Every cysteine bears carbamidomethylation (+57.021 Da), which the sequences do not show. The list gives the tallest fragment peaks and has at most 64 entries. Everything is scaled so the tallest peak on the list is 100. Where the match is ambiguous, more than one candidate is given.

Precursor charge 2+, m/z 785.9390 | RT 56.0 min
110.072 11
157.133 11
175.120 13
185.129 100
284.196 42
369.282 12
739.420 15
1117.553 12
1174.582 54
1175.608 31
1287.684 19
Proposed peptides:
1. IAVIGGTGYAGSHIVR	90%
Theoretical neutral mass: 1569.8627 Da
Mass error: +0.5 ppm
Share of listed intensity explained: 87%
Bond coverage: 6 of 15
Order not shown by the fragments: I1-A2, G6-Y9, A10-V15
Fragment annotation: {"y1": 175.120, "y7": 739.420, "y11": 1117.553, "y12": 1174.582, "y13": 1287.684, "b2": 185.129, "b3": 284.196, "a2": 157.133, "Imm-H": 110.072}

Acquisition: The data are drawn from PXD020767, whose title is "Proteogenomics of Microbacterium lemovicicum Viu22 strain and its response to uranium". Origin (species): Microbacterium sp. LEw-1055. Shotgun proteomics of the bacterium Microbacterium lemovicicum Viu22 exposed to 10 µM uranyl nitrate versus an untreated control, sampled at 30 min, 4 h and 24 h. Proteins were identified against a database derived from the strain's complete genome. Conditions of this sample: strain: Viu22. Protease: trypsin. Spectrometer: Q Exactive HF.